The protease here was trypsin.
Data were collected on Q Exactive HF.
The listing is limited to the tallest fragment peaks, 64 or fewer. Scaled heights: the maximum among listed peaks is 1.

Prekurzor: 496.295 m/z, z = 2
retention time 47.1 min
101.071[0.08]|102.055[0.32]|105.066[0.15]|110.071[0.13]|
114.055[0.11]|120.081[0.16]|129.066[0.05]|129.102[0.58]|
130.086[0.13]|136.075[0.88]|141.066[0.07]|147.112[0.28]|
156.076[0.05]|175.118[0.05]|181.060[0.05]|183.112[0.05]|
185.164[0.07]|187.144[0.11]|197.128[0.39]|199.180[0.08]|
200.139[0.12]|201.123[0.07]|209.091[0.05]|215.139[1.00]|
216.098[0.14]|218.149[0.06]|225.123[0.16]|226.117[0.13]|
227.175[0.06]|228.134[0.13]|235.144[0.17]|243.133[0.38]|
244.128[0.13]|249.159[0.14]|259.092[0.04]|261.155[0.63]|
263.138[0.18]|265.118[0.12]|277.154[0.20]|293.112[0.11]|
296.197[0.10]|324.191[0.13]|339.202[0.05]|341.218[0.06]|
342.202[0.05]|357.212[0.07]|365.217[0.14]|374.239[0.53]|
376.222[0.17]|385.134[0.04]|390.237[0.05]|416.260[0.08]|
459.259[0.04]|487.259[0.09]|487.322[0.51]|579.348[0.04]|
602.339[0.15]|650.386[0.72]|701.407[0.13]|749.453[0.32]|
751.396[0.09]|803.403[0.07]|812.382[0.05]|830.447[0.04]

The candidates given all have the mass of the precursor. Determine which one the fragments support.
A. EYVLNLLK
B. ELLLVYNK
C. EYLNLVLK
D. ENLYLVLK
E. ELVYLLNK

E fits best.

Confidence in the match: 0.99
Peak annotations:
147.112: y(1)
261.155: y(2)
374.239: y(3)
487.322: y(4)
650.386: y(5)
749.453: y(6)
243.133: b(2)
342.202: b(3)
129.102: y(1)-18
130.086: y(1)-17
244.128: y(2)-17
357.212: y(3)-17
225.123: b(2)-18
324.191: b(3)-18
487.259: b(4)-18
102.055: a(1)
215.139: a(2)
199.180: internal-LL-28
200.139: internal-LN-28
227.175: internal-LL
228.134: internal-LN
235.144: internal-VY-28
249.159: internal-YL-28
263.138: internal-VY
277.154: internal-YL
341.218: internal-LLN
376.222: internal-LVY
390.237: internal-YLL
136.075: imm. Y